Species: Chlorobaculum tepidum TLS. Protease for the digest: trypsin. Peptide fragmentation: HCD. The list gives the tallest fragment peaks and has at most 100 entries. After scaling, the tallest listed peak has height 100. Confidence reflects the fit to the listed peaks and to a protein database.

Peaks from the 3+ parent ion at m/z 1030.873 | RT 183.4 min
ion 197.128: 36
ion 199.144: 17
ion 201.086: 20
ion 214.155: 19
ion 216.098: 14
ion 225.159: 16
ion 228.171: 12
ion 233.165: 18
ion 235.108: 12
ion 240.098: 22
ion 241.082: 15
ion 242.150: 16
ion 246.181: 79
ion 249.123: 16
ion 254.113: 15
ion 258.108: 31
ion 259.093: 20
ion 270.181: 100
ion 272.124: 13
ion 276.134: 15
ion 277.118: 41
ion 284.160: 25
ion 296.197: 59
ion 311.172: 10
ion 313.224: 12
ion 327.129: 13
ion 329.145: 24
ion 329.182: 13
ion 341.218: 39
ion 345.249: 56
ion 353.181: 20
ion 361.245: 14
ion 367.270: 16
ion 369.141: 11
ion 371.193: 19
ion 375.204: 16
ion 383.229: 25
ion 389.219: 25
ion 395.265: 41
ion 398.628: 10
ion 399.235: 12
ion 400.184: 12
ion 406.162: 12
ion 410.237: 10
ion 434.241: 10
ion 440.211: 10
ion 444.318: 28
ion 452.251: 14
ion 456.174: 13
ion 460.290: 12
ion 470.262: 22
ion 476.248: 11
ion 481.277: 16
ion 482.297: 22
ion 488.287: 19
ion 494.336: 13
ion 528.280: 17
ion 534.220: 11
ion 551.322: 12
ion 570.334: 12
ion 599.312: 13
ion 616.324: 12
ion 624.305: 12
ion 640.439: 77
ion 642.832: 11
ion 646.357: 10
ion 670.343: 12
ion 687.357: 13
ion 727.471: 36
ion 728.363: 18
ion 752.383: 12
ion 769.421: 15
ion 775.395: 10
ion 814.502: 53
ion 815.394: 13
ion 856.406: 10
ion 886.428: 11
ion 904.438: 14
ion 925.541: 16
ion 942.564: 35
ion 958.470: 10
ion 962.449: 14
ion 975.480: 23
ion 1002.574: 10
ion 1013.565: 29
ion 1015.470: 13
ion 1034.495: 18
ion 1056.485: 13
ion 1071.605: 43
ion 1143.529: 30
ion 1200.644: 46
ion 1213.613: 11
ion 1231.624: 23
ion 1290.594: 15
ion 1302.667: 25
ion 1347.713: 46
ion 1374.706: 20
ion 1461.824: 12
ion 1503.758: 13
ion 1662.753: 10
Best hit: GIVAFSAEEAKQAAEQLFEEQSSPVVVVK [confident]
Modified residues: none; Matched intensity: 71%; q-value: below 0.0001; Species: Chlorobaculum tepidum; Stretches of unproven order: G1-V3, S6-A7, K11-Q12, E15-L17, P24-V25, V28-K29
Fragment matches: 197.13 int(PV), 199.14 int(VV), 201.09 int(AE), 214.16 int(QL-CO), 216.10 int(QS), 228.17 y2-H2O+, 235.11 int(FS), 240.10 int(EQ-H2O), 241.08 int(EE-H2O), 242.15 int(QL), 246.18 y2+, 249.12 int(FE-CO), 254.11 int(AAE-H2O), 258.11 int(EQ), 259.09 int(EE), 270.18 b3+, 272.12 int(AAE), 277.12 int(FE), 284.16 int(SPV), 296.20 int(PVV), 311.17 int(EAK-H2O), 313.22 a4+, 329.15 int(AEQ), 329.18 int(EAK), 341.22 b4+, 345.25 y3+, 353.18 int(EQL-H2O), 371.19 int(EQL), 383.23 int(SPVV), 389.22 int(QLF), 395.27 int(PVVV), 399.24 int(AKQA), 400.18 int(QAAE), 406.16 int(FEE), 444.32 y4+, 460.29 a5+, 488.29 b5+, 494.34 int(PVVVV), 534.22 int(FEEQ), 616.32 b12++, 640.44 y6+, 642.83 b13-H2O++, 646.36 b7+, 687.36 b14++, 727.47 y7+, 775.40 b8+, 814.50 y8+, 886.43 b9-H2O+, 904.44 b9+, 925.54 y9-NH3+, 942.56 y9+, 975.48 b10+, 1071.61 y10+, 1200.64 y11+, 1213.61 b12-H2O+, 1231.62 b12+, 1302.67 b13+, 1347.71 y12+